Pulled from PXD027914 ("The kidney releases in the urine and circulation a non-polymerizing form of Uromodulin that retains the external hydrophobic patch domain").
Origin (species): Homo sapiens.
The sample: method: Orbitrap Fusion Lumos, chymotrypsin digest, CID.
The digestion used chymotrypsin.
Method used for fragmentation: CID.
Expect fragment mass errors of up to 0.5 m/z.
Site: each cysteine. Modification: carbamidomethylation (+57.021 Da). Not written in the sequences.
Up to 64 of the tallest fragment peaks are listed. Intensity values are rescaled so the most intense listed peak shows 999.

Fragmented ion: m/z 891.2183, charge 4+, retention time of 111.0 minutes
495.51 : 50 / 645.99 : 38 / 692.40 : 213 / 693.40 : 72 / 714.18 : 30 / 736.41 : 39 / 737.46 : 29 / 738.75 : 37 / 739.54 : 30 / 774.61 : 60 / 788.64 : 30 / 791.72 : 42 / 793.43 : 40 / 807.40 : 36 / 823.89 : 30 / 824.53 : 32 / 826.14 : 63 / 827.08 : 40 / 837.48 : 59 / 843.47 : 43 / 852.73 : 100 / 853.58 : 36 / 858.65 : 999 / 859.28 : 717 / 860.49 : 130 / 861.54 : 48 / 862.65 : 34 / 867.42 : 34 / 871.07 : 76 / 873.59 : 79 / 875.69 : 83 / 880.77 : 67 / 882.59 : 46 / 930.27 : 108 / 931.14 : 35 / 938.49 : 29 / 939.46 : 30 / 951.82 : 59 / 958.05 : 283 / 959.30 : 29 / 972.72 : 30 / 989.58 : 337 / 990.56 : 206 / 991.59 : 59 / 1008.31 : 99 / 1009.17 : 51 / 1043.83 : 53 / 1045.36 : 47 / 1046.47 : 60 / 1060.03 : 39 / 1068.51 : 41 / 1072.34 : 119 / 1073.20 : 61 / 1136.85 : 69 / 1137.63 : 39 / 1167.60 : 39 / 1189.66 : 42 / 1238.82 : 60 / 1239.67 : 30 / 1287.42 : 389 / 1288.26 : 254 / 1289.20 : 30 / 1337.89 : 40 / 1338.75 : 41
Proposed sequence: DRLPPLPVTPGM[Oxidation]EGAGVVIAVGEGVSDRKAGDRVM
ID confidence: 75%
Runners-up: DRLPPLPVTP[Oxidation]GMEGAGVVIAVGEGVSDRKAGDRVM, probability 15%
The doubt is over which residue is modified.
Peaks accounted for, taking the likeliest candidate:
495.51 : 50 ? / 645.99 : 38 ? / 692.40 : 213 b6 / 693.40 : 72 b6 isotope / 714.18 : 30 ? / 736.41 : 39 ? / 737.46 : 29 ? / 738.75 : 37 ? / 739.54 : 30 ? / 774.61 : 60 ? / 788.64 : 30 ? / 791.72 : 42 ? / 793.43 : 40 ? / 807.40 : 36 ? / 823.89 : 30 ? / 824.53 : 32 ? / 826.14 : 63 ? / 827.08 : 40 ? / 837.48 : 59 ? / 843.47 : 43 ? / 852.73 : 100 b17 2+ / 853.58 : 36 ? / 858.65 : 999 y26 3+ / 859.28 : 717 ? / 860.49 : 130 ? / 861.54 : 48 ? / 862.65 : 34 ? / 867.42 : 34 ? / 871.07 : 76 ? / 873.59 : 79 ? / 875.69 : 83 ? / 880.77 : 67 ? / 882.59 : 46 ? / 930.27 : 108 y18 2+ / 931.14 : 35 ? / 938.49 : 29 ? / 939.46 : 30 ? / 951.82 : 59 ? / 958.05 : 283 ? / 959.30 : 29 ? / 972.72 : 30 ? / 989.58 : 337 b9 / 990.56 : 206 b9 isotope / 991.59 : 59 ? / 1008.31 : 99 y20 2+ / 1009.17 : 51 ? / 1043.83 : 53 ? / 1045.36 : 47 ? / 1046.47 : 60 ? / 1060.03 : 39 ? / 1068.51 : 41 ? / 1072.34 : 119 y22 2+ or b22 2+ / 1073.20 : 61 ? / 1136.85 : 69 ? / 1137.63 : 39 ? / 1167.60 : 39 ? / 1189.66 : 42 ? / 1238.82 : 60 y25 2+ / 1239.67 : 30 ? / 1287.42 : 389 y26 2+ / 1288.26 : 254 ? / 1289.20 : 30 ? / 1337.89 : 40 y27 2+ / 1338.75 : 41 ?